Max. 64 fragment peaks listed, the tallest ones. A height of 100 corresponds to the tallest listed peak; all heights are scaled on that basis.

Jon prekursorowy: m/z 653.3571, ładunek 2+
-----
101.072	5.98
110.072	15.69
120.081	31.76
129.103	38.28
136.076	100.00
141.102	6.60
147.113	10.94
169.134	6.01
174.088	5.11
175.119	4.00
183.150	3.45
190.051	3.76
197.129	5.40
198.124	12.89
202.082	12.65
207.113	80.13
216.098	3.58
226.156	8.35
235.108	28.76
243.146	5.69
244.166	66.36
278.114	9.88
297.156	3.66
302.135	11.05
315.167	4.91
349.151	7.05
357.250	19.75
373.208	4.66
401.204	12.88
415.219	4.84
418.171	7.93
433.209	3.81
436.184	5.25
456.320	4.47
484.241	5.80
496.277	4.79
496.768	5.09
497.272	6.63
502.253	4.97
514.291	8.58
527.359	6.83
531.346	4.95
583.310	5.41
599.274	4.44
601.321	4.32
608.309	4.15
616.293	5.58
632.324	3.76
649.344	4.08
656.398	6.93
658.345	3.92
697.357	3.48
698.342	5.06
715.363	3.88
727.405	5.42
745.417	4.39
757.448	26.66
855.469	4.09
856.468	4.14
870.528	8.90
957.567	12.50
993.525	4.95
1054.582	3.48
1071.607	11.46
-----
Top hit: AYNSLTEAVLPK (99%)
PTMs: none
Molecular formula: C59H96N14O19
Calculated monoisotopic mass: 1304.6976 Da
Error: +1.6 ppm
Intensity explained: 70%
Protein: Protein NipSnap homolog 1 (NIPSNAP1, Q9BPW8)
Residues: 86-97
Organism: Homo sapiens
Neutral mass: 1304.700 Da
Peak labels: 136.076 imm(Y), 207.113 a2, 244.166 y2, 129.103 y1-H2O, 235.108 b2, 757.448 y7, 357.250 y3, 401.204 TEAV internal, 202.082 NS internal, 957.567 y9, 1071.607 y10, 302.135 TEA internal, 147.113 y1, 278.114 YN internal, 870.528 y8, 226.156 y2-H2O, 418.171 b4-H2O, 349.151 b3, 656.398 y6, 527.359 y5, 436.184 b4, 174.088 NS-CO internal, 315.167 NSL internal, 415.219 LTEA internal, 456.320 y4, 297.156 NSL-H2O internal, 1054.582 y10-NH3

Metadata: Taxon: Homo sapiens. Conditions of this sample: material: liver tissue; method: LC-MS/MS, Q Exactive HF. Precursors were fragmented using HCD.